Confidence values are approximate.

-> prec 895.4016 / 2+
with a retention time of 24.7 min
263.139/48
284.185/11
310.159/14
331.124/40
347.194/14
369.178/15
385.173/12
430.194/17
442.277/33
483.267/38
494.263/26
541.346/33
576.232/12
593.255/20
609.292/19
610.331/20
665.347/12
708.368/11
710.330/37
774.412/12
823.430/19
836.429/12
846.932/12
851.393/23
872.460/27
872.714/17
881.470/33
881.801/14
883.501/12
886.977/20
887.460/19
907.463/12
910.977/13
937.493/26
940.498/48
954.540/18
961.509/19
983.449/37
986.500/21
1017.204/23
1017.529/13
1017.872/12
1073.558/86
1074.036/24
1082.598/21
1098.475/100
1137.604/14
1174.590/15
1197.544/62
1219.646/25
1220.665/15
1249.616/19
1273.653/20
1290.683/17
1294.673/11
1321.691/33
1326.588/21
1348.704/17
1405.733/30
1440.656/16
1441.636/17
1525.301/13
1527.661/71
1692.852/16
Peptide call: YVSNEVDC(cam)LTDFEAK
Reliability: almost certain, 99%
Modifications: carbamidomethylation on C8; Molecular formula: C77H116N18O29S; Error: +0.6 ppm; Explained intensity: 35%; Source protein: 2-oxoisovalerate dehydrogenase subunit alpha (Q50850); Order not shown by the fragments: Y1-V2, S3-N4, E13-K15
Peak identities:
263.139 b2
331.124 SNE internal
347.194 y3
430.194 VSNE internal
494.263 y4
576.232 b5-NH3
593.255 b5
609.292 y5
710.330 y6
823.430 y7
983.449 y8
1098.475 y9
1197.544 y10
1326.588 y11
1527.661 y13

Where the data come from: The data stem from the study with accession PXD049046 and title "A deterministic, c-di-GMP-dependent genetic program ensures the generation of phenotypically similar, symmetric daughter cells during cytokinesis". Species of origin: Myxococcus xanthus. Experimental condition: material: cells; treatment: biotin 100 µM and cephalexin 35 µg/ml; time: 4 h; medium: 1% CTT liquid medium; extract: streptavidin enrichment of biotinylated proteins, on-bead tryptic digest. Protein digestion was performed with trypsin. The measurements used Orbitrap Exploris 480 as the mass spectrometer and HCD for fragmentation.